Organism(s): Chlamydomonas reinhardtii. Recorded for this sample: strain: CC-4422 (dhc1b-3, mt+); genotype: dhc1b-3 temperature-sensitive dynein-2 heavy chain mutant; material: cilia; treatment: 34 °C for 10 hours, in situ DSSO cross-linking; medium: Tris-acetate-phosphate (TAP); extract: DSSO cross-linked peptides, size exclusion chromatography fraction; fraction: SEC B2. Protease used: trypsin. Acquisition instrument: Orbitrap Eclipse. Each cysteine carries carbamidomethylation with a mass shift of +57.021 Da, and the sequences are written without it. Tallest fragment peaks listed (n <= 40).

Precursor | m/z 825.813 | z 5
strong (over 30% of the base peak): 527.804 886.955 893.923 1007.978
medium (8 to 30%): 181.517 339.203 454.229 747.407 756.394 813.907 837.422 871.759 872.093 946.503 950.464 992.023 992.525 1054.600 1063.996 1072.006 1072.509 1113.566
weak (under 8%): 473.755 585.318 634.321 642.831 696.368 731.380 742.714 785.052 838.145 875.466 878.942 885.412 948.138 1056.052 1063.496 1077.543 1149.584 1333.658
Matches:
#1 KMTTTALQAMANAKPDVPLQDICDNLDDPRDVEIVAR | 99%
PTMs: only the fixed ones | Intensity explained: 90% | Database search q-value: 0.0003 | Protein: TmcB/TmcC TPR repeats domain-containing protein (CHLRE_01g004124v5, A0A2K3E4X8) | Position in protein: 370-406 | Taxon: Chlamydomonas reinhardtii | Order taken from the database: K1-A6, A11-A13, P15-D16, P18-L19, N25-L26, P29-R37
Marked peaks:
  527.80 y9(2+)
  893.92 y15(2+)
  886.96 b17(2+)
  1007.98 y17(2+)
  1072.51 y18(2+) 13C
  872.09 b24(3+)
  454.23 int(PLQD)
  1113.57 b21(2+)
  950.46 y16(2+)
  992.53 b19(2+) 13C
  813.91 y14(2+)
  1072.01 y18(2+)
  992.02 b19(2+)
  1054.60 y9
  756.39 y13(2+)
  1064.00 y18-17(2+) 13C
  946.50 b9
  339.20 int(PLQ)
  747.41 b7
  837.42 b16(2+)
  1063.50 y18-17(2+)
  1056.05 b20(2+)
  473.76 b9(2+)
  785.05 y20(3+)
  642.83 y11(2+)
  634.32 b6
  875.47 b8
  585.32 y10(2+)
  885.41 y15-17(2+)
  742.71 b21(3+)
  1333.66 b13
  1077.54 b10
  731.38 b14(2+)